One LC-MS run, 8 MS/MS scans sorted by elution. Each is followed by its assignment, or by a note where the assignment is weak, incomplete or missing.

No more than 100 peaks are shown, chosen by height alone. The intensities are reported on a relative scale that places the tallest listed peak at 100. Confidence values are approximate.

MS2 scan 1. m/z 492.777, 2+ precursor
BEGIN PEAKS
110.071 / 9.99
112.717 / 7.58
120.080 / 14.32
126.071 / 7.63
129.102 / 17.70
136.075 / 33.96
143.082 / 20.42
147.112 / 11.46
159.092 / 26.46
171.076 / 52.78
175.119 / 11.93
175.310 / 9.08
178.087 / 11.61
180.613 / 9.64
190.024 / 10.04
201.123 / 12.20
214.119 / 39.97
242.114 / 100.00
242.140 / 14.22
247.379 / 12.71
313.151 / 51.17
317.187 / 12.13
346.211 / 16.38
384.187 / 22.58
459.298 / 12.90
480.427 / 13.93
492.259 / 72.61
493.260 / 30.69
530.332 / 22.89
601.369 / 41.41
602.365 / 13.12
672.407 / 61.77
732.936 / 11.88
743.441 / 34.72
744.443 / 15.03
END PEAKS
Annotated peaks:
129.102 → y(1)-H2O
143.082 → a(2)
147.112 → y(1)
171.076 → b(2)
201.123 → y(2)-NH3
214.119 → a(3)
242.114 → b(3)
313.151 → b(4)
346.211 → y(3)
384.187 → b(5)
459.298 → y(4)
530.332 → y(5)
601.369 → y(6)
672.407 → y(7)
743.441 → y(8)
744.443 → y(8) 13C
Plausible peptides:
1) (+27.99)-AAAAAAALQAK (prob. 90%)
Mods: formylation on the N-terminus

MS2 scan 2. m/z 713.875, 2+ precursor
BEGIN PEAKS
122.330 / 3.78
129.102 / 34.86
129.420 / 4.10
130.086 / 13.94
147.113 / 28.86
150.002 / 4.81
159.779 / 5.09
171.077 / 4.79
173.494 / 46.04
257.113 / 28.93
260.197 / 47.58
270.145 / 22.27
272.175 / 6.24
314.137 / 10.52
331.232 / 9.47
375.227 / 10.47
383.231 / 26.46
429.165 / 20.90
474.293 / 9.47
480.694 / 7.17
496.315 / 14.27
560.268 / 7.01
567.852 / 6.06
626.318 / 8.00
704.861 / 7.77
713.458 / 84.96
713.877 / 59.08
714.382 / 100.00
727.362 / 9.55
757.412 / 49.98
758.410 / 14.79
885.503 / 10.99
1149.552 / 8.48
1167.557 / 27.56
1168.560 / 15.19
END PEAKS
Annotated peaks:
129.102 → y(1)-H2O
130.086 → y(1)-NH3
147.113 → y(1)
257.113 → b(2)
260.197 → y(2)
314.137 → b(3)
375.227 → y(3)
429.165 → b(4)
474.293 → y(4)
704.861 → precursor-H2O 2+
713.877 → precursor 2+
714.382 → precursor 2+ 13C
727.362 → b(7)
757.412 → y(7)
758.410 → y(7) 13C
885.503 → y(8)
1149.552 → b(11)-H2O
1167.557 → b(11)
1168.560 → b(11) 13C
Plausible peptides:
1) (+27.99)-VEGDLKGPEVDIK (prob. 45%)
2) (+27.99)-VEGDLKGPEVDLK (prob. 45%)
The I/L forms fit the peaks equally well.

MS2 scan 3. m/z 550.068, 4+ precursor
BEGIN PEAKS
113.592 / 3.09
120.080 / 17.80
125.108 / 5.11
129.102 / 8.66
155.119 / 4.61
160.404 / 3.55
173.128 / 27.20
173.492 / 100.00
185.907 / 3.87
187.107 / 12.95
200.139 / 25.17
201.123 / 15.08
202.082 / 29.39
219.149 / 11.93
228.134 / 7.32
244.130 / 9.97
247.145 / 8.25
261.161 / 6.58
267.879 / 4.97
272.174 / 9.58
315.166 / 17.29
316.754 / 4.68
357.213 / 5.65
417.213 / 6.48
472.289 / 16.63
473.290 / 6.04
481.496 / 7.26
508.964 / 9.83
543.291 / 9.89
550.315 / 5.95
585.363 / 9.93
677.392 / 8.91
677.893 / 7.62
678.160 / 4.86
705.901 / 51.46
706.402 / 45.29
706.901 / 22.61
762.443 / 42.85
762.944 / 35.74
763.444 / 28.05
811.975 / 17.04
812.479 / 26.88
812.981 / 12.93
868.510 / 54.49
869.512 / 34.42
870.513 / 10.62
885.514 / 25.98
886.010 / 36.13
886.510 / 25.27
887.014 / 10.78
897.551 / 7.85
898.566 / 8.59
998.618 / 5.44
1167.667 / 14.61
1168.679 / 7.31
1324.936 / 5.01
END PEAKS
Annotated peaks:
120.080 → immonium F
173.128 → a(2)
201.123 → b(2)
202.082 → internal SN
219.149 → internal FV-CO
228.134 → y(4)-NH3 2+
244.130 → internal GK(+58.01)
247.145 → internal FV
261.161 → internal IF
272.174 → y(2)
315.166 → b(3)
357.213 → internal IGK(+58.01)
472.289 → y(4)
473.290 → y(4) 13C
677.392 → y(11) 2+
677.893 → y(11) 2+ 13C
705.901 → y(12) 2+
706.402 → y(12) 2+ 13C
706.901 → y(12) 2+ 13C2
762.443 → y(13) 2+
762.944 → y(13) 2+ 13C
763.444 → y(13) 2+ 13C2
811.975 → y(14) 2+
812.479 → y(14) 2+ 13C
812.981 → y(14) 2+ 13C2
868.510 → y(7)
869.512 → y(7) 13C
870.513 → y(7) 13C2
885.514 → y(15) 2+
886.010 → y(15) 2+ 13C
886.510 → y(15) 2+ 13C2
887.014 → y(15) 2+ 13C3
1167.667 → y(10)
1168.679 → y(10) 13C
Plausible peptides:
1) LSNIFVIGK(+58.01)GNKPWISLPR (prob. 70%)

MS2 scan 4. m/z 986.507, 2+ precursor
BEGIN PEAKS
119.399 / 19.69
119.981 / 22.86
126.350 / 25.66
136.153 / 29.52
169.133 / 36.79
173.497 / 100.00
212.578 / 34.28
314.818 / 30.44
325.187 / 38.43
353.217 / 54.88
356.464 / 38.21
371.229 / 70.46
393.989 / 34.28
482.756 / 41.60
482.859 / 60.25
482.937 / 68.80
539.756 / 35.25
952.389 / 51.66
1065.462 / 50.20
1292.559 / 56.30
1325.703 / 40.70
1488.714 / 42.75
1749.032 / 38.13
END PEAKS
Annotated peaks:
325.187 → internal PVGA
353.217 → b(4)-H2O
371.229 → b(4)
1065.462 → y(10)
1292.559 → y(13)
1488.714 → y(15)
Plausible peptides:
1) ISLGLPVGAVINC(+58.01)ADN(+0.98)TGAK (prob. 30%)
2) ISLGLPVGAVIN(+0.98)C(+58.01)ADNTGAK (prob. 25%)
These differ only in where the modification sits.

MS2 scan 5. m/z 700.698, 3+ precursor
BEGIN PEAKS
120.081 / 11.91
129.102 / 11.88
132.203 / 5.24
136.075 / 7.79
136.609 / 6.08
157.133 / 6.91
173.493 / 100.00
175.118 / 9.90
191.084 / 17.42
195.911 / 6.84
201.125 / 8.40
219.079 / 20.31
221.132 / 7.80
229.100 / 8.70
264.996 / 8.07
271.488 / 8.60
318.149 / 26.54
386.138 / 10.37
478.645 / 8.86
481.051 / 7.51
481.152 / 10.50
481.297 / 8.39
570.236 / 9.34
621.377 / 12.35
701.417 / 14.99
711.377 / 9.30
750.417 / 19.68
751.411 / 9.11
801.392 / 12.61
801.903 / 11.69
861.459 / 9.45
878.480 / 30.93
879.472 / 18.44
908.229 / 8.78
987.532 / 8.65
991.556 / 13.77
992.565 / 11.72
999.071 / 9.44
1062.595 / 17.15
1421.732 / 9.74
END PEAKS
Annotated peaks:
120.081 → immonium F
175.118 → y(1)
191.084 → a(2)
201.125 → internal VT
219.079 → b(2)
318.149 → b(3)
621.377 → y(4)
711.377 → y(12) 2+
750.417 → y(5)
861.459 → y(6)-NH3
878.480 → y(6)
991.556 → y(7)
992.565 → y(7) 13C
1062.595 → y(8)
1421.732 → y(12)
Plausible peptides:
1) M(+15.99)AVTFIGNSTAIQELFK(+58.01)R (prob. 70%)

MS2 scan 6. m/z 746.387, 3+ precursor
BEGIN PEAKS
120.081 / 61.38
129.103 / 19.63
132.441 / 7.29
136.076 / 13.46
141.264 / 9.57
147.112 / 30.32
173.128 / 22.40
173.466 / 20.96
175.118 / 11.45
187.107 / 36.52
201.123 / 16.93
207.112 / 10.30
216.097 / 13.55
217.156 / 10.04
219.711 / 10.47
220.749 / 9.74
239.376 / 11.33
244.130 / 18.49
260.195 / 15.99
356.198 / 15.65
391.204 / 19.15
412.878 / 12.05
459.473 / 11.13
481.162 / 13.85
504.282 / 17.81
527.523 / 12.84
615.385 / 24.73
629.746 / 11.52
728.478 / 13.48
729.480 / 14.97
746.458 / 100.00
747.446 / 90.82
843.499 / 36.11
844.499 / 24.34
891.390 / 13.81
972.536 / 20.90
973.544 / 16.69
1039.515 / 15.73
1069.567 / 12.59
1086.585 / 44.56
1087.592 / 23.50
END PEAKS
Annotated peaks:
120.081 → immonium F
129.103 → y(1)-H2O
147.112 → y(1)
244.130 → b(2)
260.195 → y(2)
391.204 → b(3)
504.282 → b(4)
615.385 → y(5)
728.478 → y(6)
843.499 → y(7)
844.499 → y(7) 13C
972.536 → y(8)
973.544 → y(8) 13C
1069.567 → y(9)-NH3
1086.585 → y(9)
1087.592 → y(9) 13C
Plausible peptides:
1) GK(+58.01)FLQGDSFLNEDLNQLIK (prob. 75%)

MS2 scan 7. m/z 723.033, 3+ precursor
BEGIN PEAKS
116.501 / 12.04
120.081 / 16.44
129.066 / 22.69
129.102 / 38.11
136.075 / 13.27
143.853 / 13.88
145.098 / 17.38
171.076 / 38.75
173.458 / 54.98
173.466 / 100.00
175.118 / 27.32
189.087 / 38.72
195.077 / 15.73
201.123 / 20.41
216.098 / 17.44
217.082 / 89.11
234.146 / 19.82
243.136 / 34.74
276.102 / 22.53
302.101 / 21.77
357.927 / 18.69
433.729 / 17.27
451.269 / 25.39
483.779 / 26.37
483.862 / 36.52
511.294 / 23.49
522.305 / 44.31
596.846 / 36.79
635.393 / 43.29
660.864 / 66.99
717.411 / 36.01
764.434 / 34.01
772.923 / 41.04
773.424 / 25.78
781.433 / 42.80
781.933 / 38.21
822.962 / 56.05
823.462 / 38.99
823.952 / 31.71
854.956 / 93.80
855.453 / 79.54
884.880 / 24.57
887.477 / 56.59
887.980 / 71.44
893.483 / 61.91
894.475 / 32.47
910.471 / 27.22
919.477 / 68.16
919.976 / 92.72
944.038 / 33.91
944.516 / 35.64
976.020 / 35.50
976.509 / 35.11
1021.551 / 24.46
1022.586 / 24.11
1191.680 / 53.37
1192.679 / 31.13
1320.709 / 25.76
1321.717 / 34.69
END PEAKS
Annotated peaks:
136.075 → immonium Y
175.118 → y(1)
189.087 → a(2)
217.082 → b(2)
243.136 → internal LE
276.102 → internal M(+15.99)Q
451.269 → y(3)
511.294 → y(8) 2+
522.305 → y(4)
635.393 → y(5)
660.864 → y(11) 2+
717.411 → y(12) 2+
764.434 → y(6)
772.923 → y(13)-NH3 2+
773.424 → y(13)-NH3 2+ 13C
781.433 → y(13) 2+
781.933 → y(13) 2+ 13C
822.962 → y(14)-CH4SO 2+
823.462 → y(14)-CH4SO 2+ 13C
854.956 → y(14) 2+
855.453 → y(14) 2+ 13C
887.477 → y(15)-CH4SO 2+
887.980 → y(15)-CH4SO 2+ 13C
893.483 → y(7)
910.471 → y(15)-H2O 2+
919.477 → y(15) 2+
919.976 → y(15) 2+ 13C
976.020 → y(16) 2+
1191.680 → y(10)
1192.679 → y(10) 13C
1320.709 → y(11)
1321.717 → y(11) 13C
Plausible peptides:
1) TDLEM(+15.99)QIEGLKEELAYLR (prob. 90%)
Mods: oxidation on M5

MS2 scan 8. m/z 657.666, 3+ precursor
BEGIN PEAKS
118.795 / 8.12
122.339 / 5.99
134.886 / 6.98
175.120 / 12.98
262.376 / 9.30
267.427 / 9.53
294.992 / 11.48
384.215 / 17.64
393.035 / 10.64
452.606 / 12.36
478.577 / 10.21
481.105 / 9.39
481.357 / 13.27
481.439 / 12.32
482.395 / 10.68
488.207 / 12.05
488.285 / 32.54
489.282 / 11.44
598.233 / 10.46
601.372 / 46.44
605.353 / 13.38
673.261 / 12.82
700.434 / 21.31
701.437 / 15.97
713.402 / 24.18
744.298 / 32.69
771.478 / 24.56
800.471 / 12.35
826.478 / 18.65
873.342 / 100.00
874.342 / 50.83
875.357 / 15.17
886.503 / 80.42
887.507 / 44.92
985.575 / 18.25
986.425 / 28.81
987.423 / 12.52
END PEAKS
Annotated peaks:
175.120 → y(1)
488.285 → y(4)
598.233 → b(5)-H2O
601.372 → y(5)
605.353 → y(11)-H2O 2+
673.261 → b(6)
700.434 → y(6)
701.437 → y(6) 13C
744.298 → b(7)
771.478 → y(7)
873.342 → b(8)
874.342 → b(8) 13C
886.503 → y(8)
887.507 → y(8) 13C
985.575 → y(9)
986.425 → b(9)
987.423 → b(9) 13C
Plausible peptides:
1) (+27.99)-GHYTEGAELVDAVLDVVR (prob. 75%)
2) GHYT(+27.99)EGAELVDAVLDVVR (prob. 5%)
These differ only in where the modification sits.

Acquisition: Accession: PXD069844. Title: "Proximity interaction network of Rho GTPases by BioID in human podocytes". organism=Homo sapiens. Recorded for this sample: material: immortalized podocytes, streptavidin pulldown. Proteins were cut into peptides with trypsin. Measured on Orbitrap Fusion.